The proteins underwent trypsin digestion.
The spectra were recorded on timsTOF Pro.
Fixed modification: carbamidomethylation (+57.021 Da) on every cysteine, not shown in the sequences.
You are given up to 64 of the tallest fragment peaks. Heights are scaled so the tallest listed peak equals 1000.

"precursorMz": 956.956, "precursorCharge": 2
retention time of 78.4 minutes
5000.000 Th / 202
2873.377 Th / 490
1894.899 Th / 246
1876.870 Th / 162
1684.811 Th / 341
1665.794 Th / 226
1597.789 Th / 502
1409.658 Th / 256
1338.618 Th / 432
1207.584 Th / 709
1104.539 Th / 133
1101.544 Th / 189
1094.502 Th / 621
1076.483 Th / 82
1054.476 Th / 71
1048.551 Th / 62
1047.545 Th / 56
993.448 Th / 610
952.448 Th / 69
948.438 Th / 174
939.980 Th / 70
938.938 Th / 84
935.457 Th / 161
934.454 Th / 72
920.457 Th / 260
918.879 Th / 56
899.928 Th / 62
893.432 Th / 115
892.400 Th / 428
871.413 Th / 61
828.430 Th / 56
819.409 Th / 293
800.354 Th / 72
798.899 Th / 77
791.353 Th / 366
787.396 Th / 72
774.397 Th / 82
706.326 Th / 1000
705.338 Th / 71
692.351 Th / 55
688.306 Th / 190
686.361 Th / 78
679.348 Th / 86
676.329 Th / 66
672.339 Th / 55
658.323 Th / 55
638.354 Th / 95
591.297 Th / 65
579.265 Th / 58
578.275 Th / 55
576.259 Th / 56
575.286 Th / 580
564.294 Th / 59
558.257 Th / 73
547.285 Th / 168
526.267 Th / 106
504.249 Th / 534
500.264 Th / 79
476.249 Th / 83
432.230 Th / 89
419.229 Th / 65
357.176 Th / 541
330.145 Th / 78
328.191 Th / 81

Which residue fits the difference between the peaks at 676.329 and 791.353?
The distance between the peaks is 115.024, which fits the residue mass of aspartate (D), 115.027.

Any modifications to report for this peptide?
The answer is no.

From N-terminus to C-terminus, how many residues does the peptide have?
It contains 17 residues.

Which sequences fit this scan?
1) DIQFAMLTTTDEDGSLR: secure, 99%

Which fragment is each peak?
357.176,b3
476.249,a4
504.249,b4
547.285,y5
558.257,b5-NH3
575.286,b5
658.323,y6-H2O
676.329,y6
688.306,b6-H2O
705.338,y13²⁺
706.326,b6
791.353,y7
819.409,b7
892.400,y8
920.457,b8
948.438,precursor-NH3²⁺
993.448,y9
1076.483,y10-H2O
1094.502,y10
1104.539,b10-H2O
1207.584,y11
1338.618,y12
1409.658,y13
1684.811,y15

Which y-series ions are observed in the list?
y5, y6, y7, y8, y9, y10, y11, y12, y13 and y15.